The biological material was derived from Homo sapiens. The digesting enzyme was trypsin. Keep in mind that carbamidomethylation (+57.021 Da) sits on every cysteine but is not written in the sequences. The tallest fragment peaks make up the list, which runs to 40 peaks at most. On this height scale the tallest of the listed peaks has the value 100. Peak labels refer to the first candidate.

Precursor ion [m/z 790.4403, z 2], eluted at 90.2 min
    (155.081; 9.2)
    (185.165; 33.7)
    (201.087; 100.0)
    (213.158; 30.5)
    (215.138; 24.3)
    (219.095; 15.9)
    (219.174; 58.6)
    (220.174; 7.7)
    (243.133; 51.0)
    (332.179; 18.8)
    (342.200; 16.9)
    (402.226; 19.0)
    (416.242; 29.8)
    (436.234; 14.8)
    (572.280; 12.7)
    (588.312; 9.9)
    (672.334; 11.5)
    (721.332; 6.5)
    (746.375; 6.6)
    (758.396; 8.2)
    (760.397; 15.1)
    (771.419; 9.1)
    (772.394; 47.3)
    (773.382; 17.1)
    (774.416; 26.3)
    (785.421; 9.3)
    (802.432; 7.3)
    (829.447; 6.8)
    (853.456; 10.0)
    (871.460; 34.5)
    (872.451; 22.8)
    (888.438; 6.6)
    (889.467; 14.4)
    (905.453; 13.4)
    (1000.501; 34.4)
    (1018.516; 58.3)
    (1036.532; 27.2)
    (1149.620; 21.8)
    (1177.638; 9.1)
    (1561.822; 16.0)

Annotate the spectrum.
m/z 219.095: y2 +EA
m/z 332.179: y3 +I
m/z 213.158: b2 +VL
m/z 588.312: b5 +FNN
m/z 802.432: b7 +TL
m/z 889.467: b8 +S
m/z 1036.532: b9 +F
m/z 1149.620: b10 +I
m/z 201.087: y2-18
m/z 672.334: b6-17
m/z 785.421: b7-17
m/z 871.460: b8-18
m/z 872.451: b8-17
m/z 1018.516: b9-18
m/z 185.165: a2
m/z 215.138: int TL
m/z 243.133: int IE
m/z 342.200: int VIE

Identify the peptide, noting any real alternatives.
VLFNNTLSFIVIEA (prob. 99%)

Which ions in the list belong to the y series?
y2 and y3.

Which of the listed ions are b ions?
b2, b5, b7, b8, b9 and b10.

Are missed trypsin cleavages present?
None present.

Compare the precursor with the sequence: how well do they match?
The expected m/z is 790.4401, making the error +0.2 ppm.